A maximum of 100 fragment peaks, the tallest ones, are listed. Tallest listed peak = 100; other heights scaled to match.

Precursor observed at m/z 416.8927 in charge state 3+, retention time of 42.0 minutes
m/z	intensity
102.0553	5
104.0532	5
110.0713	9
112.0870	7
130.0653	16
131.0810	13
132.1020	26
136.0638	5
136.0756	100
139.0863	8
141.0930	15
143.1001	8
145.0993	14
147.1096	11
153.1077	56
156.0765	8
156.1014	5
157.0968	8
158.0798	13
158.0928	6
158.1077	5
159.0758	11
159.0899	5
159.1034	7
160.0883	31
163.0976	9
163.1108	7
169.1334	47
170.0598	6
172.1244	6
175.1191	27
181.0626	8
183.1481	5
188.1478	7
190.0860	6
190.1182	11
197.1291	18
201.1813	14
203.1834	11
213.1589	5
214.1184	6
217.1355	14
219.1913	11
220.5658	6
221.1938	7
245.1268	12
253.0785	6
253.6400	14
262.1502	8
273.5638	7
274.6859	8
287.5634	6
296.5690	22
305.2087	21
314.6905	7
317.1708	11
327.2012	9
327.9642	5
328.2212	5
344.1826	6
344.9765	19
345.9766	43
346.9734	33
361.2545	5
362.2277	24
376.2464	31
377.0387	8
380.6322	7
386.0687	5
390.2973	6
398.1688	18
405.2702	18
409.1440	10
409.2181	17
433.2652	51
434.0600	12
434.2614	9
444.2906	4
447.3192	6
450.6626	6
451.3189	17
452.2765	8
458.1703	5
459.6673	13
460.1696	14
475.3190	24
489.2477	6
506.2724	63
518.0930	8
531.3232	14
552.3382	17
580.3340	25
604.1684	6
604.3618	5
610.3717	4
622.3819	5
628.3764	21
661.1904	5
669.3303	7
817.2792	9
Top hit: (itraq8)-GAFYPFSR (99%)
Molecular formula: C53[13C]7H85N14[15N]O14; Calculated mass: 1247.6606 Da; Precursor mass error: -3.4 ppm; Intensity explained: 29%; Bond coverage: 7 of 7; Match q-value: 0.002; Neutral mass: 1247.656 Da; Specificity: one end was not made by the enzyme; Order taken from the database: none
Peak assignments: 112.0870 immonium R-NH3, 136.0756 immonium Y, 158.0928 y1-NH3, 175.1191 y1, 245.1268 y2-NH3, 253.6400 y4(2+), 262.1502 y2, 362.2277 b1, 405.2702 a2, 409.2181 y3, 433.2652 b2, 489.2477 y4-NH3, 506.2724 y4, 552.3382 a3, 580.3340 b3, 669.3303 y5

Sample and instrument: Taxonomy: Penaeus vannamei. The sample: material: hepatopancreas; treatment: white spot syndrome virus infection; time: 12 h post infection. The digesting enzyme was trypsin. Measurements were performed with Q Exactive HF as the instrument.